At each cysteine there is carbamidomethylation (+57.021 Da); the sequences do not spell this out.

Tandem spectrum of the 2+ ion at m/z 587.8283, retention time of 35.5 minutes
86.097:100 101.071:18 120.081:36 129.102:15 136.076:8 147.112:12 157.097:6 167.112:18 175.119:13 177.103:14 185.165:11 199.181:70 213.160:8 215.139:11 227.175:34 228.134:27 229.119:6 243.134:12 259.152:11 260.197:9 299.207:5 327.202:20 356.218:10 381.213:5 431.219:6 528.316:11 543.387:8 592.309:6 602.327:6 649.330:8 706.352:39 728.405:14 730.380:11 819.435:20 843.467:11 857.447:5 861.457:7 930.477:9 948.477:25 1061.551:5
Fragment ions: 86.097 immonium L/I | 199.181 a2 | 706.352 y7 | 227.175 b2 | 228.134 internal LGG | 948.477 y9 | 819.435 y8 | 129.102 y1-18 | 243.134 internal LE | 147.112 y1 | 215.139 internal LE-28 | 356.218 b3 | 649.330 y6 | 136.076 immonium Y | 592.309 y5 | 381.213 y3
Rank 1: ILELGGPNYAK, very strong
Mods: none; Chemical formula: C54H87N13O16; Monoisotopic mass: 1173.6394 Da; Mass error: +2.3 ppm; Backbone bonds with an ion: 7 of 10; Protein match: Uncharacterized protein (LOC112290105, A9T3A6); Residues the ladder does not order: P7-N8, Y9-A10

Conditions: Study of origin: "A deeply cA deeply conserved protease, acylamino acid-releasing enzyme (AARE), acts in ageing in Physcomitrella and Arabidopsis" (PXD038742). Recorded for this sample: organism: Physcomitrella patens. The protease here was trypsin. Data acquired on Q Exactive.